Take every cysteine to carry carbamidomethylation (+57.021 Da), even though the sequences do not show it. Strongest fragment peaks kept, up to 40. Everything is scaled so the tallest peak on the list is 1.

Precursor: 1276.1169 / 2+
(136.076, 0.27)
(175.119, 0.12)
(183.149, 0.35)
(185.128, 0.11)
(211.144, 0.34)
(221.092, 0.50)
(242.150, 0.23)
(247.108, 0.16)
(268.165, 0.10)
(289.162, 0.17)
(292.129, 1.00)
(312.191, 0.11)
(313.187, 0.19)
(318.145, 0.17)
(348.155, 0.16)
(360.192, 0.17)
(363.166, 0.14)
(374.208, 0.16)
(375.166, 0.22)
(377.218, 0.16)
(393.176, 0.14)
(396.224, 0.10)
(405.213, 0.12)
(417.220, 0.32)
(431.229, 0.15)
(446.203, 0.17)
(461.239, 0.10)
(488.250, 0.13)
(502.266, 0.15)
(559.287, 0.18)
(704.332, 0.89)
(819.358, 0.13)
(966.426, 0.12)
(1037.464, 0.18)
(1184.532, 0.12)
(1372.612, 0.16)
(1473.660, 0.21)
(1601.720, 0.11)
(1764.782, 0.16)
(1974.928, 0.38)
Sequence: YGALATPIYQTSTFAFDSAEQGGR
Confidence: 98%
Matched intensity: 82% | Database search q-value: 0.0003 | Organism: Treponema denticola | Residues whose order the peaks leave open: Y1-G2, A5-T6, P7-I8, S12-T13, S18-E20
Annotation: 175.119 (y1 +R), 289.162 (y3 +GG), 417.220 (y4 +Q), 704.332 (y7 +SAE), 819.358 (y8 +D), 966.426 (y9 +F), 1037.464 (y10 +A), 1184.532 (y11 +F), 1372.612 (y13 +ST), 1473.660 (y14 +T), 1601.720 (y15 +Q), 1764.782 (y16 +Y), 1974.928 (y18 +PI), 221.092 (b2 +YG), 292.129 (b3 +A), 405.213 (b4 +L), 559.287 (b6-H2O), 377.218 (a4), 183.149 (internal-PI-CO), 185.128 (internal-AL), 211.144 (internal-PI), 242.150 (internal-GAL), 312.191 (internal-TPI), 313.187 (internal-GALA), 374.208 (internal-PIY), 375.166 (internal-YQT-H2O), 393.176 (internal-YQT), 502.266 (internal-PIYQ), 136.076 (imm(Y))

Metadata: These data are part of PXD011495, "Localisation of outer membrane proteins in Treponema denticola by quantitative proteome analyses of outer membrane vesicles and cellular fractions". Sample from Treponema denticola ATCC 35405. The enzyme used for digestion was trypsin. Instrument: Q Exactive; fragmentation: HCD.